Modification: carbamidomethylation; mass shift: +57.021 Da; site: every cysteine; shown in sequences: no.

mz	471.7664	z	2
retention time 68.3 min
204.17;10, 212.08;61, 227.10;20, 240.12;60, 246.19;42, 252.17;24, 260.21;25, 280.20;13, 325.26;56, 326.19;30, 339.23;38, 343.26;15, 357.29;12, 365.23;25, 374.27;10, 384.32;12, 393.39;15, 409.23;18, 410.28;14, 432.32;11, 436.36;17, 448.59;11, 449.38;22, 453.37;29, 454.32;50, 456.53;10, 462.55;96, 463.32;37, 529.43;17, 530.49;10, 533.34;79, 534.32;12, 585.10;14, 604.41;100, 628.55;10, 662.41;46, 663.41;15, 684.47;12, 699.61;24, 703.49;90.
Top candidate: [Delta:H(2)C(2)]-VNVATIDGK
Reliability: 80%
Next best: something else, 20%
Precursor neutral mass: 941.518 Da
Ions assigned:
204.17,y2 +GK
432.32,y4 +ID
533.34,y5 +T
604.41,y6 +A
703.49,y7 +V
409.23,y8^2 +N
240.12,b2 +[Delta:H(2)C(2)]-VN
339.23,b3 +V
212.08,a2
462.55,precursor-H2O^2
534.32,y5 iso1

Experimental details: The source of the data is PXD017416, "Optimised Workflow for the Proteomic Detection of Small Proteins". The sample derives from Bacillus subtilis subsp. subtilis str. 168. The sample: strain: 168 trp+; material: cells; extract: trypsin digest; method: LTQ Orbitrap Elite, CID. Protein cleavage by trypsin. Fragmentation | CID. MS2 resolution: low (0.5 m/z tolerance).